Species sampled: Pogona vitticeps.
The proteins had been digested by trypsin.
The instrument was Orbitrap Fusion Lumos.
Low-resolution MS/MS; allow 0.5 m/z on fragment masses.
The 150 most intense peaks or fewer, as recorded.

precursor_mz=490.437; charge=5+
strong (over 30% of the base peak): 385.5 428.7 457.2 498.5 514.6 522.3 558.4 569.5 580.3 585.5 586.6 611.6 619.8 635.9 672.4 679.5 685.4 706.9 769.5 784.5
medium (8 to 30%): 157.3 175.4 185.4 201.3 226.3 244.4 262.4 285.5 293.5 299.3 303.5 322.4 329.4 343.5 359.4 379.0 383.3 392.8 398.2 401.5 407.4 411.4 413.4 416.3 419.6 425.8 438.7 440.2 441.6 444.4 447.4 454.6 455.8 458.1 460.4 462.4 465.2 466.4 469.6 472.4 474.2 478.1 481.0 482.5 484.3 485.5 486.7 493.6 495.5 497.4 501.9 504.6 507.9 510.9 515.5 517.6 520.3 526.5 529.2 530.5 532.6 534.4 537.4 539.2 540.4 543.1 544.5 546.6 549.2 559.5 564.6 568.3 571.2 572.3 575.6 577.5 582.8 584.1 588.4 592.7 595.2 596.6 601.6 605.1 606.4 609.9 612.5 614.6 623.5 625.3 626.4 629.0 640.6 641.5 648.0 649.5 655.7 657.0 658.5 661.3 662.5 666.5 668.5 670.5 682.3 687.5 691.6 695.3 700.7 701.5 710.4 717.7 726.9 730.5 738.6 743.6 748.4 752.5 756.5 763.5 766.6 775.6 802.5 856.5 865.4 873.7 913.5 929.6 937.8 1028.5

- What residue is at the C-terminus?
  K, lysine.

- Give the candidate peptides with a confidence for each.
  LRHDYVEDSSEGGFSPSPGRQK
Estimated confidence: near certain

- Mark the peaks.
  385.5  y7(2+)
457.2  b7(2+)
522.3  b4
558.4  b9(2+)
585.5  y5
586.6  y5 13C
666.5  b11(2+)
672.4  y6
685.4  b5
769.5  y7
784.5  b6
856.5  y8
913.5  b7
1028.5  b8

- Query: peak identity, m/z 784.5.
  The signal at m/z 784.5 is annotated b6: the first 6 residues (LRHDYV), charge 1+.

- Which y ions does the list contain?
  y5, y6, y7 and y8.

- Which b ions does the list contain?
  b4, b5, b6, b7, b8, b9 and b11.